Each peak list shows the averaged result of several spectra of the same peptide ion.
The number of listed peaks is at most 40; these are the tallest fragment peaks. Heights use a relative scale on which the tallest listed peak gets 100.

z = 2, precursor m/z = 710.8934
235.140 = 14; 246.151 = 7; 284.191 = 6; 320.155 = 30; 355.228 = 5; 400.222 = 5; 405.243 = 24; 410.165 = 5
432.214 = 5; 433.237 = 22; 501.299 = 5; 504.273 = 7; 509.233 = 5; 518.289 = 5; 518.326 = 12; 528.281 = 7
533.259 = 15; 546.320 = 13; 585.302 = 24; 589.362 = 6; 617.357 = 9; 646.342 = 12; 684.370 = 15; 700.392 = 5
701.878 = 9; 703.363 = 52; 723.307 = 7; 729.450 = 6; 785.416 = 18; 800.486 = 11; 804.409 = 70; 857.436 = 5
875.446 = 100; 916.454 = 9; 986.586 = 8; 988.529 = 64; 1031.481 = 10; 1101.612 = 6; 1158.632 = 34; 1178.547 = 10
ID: YVGLLATGLTADAR
P(correct): 99%
Calculated monoisotopic mass: 1419.7722 Da
Order not fixed by the main ion series: Y1-V2, A11-D12, A13-R14
What each peak is:
* 235.140 = a2
* 246.151 = y2
* 284.191 = int. GLL
* 320.155 = b3
* 355.228 = int. GLLA
* 405.243 = a4
* 432.214 = y4
* 433.237 = b4
* 518.326 = a5
* 533.259 = y5
* 546.320 = b5
* 589.362 = a6
* 617.357 = b6
* 646.342 = y6
* 700.392 = b7-H2O
* 701.878 = parent-H2O^2
* 703.363 = y7
* 804.409 = y8
* 857.436 = y9-H2O
* 875.446 = y9
* 988.529 = y10
* 1101.612 = y11
* 1158.632 = y12

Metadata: Species sampled: Zea mays. Fragmentation mode: CID.